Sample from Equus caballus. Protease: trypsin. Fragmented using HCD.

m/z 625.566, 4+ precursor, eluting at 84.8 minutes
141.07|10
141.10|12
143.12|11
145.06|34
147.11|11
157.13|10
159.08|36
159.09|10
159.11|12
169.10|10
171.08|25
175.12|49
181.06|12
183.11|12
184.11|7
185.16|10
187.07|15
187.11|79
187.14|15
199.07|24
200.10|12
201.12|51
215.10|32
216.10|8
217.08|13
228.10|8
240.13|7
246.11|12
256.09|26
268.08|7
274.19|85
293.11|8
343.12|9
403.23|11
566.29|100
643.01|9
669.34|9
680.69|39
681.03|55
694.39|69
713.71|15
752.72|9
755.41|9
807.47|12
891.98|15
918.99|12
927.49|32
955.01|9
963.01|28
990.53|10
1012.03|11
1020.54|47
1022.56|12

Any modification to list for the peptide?
No, none.

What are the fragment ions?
{"internal-GT-H2O": 141.07, "b2": 145.06, "internal-GT": 159.08, "y1": 175.12, "internal-DA": 187.07, "internal-DV-CO": 187.11, "internal-TD-H2O": 199.07, "internal-DV": 215.10, "internal-TN": 216.10, "internal-TD": 217.08, "b3-H2O": 228.10, "b3": 246.11, "y2": 274.19, "internal-YE": 293.11, "b4-H2O": 343.12, "y3": 403.23, "y4": 566.29, "y17+++": 680.69, "y17+++ iso1": 681.03, "y5": 694.39, "y18+++": 713.71, "y6": 807.47, "y14++": 891.98, "y15-NH3++": 918.99, "y15++": 927.49, "y16++": 963.01, "y17++": 1020.54, "y8": 1022.56}

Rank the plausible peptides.
1. SGTDVDAANLRETFTNLKYEVR | very strong, 99%

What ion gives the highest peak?
The signal at m/z 566.29 is annotated y4: the last 4 residues (YEVR), charge 1+.

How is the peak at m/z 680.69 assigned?
m/z: 680.69 | Ion: y17+++ | Description: the last 17 residues (DAANLRETFTNLKYEVR), charge 3+

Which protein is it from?
Caspase-3 (K9KC06), residues 65 to 86; it is shared, with other genes numbering 1.